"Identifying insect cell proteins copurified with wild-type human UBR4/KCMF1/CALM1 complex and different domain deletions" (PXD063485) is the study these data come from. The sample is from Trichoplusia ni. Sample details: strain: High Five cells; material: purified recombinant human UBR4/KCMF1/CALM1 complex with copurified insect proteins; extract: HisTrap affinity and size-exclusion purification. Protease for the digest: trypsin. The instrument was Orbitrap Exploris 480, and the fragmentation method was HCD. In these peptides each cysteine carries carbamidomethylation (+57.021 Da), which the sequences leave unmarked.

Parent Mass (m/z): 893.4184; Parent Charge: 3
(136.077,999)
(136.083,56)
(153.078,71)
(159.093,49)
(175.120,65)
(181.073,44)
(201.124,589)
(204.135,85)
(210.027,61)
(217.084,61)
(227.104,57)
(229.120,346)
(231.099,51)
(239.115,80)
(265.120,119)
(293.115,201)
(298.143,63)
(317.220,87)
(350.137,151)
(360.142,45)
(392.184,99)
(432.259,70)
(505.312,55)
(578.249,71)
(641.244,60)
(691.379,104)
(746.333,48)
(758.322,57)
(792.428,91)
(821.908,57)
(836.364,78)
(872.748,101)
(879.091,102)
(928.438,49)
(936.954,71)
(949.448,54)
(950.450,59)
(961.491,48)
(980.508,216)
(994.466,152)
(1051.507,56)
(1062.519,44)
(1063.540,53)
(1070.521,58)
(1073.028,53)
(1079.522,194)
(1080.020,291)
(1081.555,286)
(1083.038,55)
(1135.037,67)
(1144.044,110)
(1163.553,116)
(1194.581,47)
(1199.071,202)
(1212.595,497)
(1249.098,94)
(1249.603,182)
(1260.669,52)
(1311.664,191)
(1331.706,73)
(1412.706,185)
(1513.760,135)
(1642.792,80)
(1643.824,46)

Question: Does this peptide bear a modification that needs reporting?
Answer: No, there is none to report.

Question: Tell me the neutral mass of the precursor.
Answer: 2677.233 Da. Working: subtract the proton mass 1.00728 from the m/z, then multiply by 3.

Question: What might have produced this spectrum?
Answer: DLYEGIDTEETTVMTSTTGETTRK, probability 99%

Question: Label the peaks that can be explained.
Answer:
Imm-Y 136.08
a2 201.12
y11 1212.60
b2 229.12
y20^2 iso1 1080.02
y10 1081.56
y9 980.51
int. YE 293.12
y20^2 1079.52
y12 1311.66
y13 1412.71
y18^2 994.47
int. YEG 350.14
y14 1513.76
int. YE-CO 265.12
y21^2 1144.04
y6 691.38
b3 392.18
y7 792.43
y15 1642.79
y17^2 936.95
b5 578.25
y21-H2O^2 1135.04
int. DT 217.08
y20-H2O^2 1070.52
y15^2 821.91
y4 505.31
y10-H2O 1063.54
int. TE 231.10
y17-NH3^2 928.44
y11-H2O 1194.58
int. TEE 360.14